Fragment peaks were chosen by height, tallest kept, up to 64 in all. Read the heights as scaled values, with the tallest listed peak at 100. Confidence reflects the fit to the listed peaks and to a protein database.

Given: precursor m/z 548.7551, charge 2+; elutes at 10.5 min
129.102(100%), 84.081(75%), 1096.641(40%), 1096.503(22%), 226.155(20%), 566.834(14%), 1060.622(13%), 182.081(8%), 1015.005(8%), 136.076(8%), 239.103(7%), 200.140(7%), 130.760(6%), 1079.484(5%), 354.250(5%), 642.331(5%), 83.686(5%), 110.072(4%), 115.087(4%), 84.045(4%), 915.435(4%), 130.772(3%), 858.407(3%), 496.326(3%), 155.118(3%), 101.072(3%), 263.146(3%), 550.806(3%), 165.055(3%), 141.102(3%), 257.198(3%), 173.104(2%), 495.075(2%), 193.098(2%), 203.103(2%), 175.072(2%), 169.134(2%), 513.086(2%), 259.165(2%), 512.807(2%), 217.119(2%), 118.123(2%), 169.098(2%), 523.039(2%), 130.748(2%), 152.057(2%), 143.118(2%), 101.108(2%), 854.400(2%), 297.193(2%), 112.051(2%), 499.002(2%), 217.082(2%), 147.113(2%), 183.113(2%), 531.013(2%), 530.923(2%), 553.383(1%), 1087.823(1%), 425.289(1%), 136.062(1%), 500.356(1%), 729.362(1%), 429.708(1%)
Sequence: NQRKDSEGY (90%)
PTMs: none; Precursor error: +1.0 ppm; Share of listed intensity explained: 32%; Bonds covered: 5 of 8; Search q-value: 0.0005; Protein match: Striatin-interacting protein 1 (STRIP1, Q5VSL9); Residues: 54-62; Order not shown by the fragments: N1-Q2, R3-D5
Peaks accounted for:
m/z 84.081: K-NH3 immonium
m/z 1096.503: precursor
m/z 182.081: y1
m/z 136.076: Y immonium
m/z 239.103: y2
m/z 642.331: b5
m/z 84.045: E-H2O immonium
m/z 915.435: b8
m/z 858.407: b7
m/z 101.072: Q immonium
m/z 101.108: K immonium
m/z 854.400: y7
m/z 729.362: b6
m/z 429.708: b7^2+

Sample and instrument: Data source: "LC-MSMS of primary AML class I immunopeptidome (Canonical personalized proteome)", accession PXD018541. The sample under study is from Homo sapiens. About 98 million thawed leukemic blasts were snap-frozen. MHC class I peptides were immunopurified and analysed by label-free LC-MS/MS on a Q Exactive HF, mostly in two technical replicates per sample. The sample: material: leukemic blasts; clinical group: acute myeloid leukemia; extract: MHC class I peptides. The peptides were measured without protease digestion. The mass spectrometer was Q Exactive HF.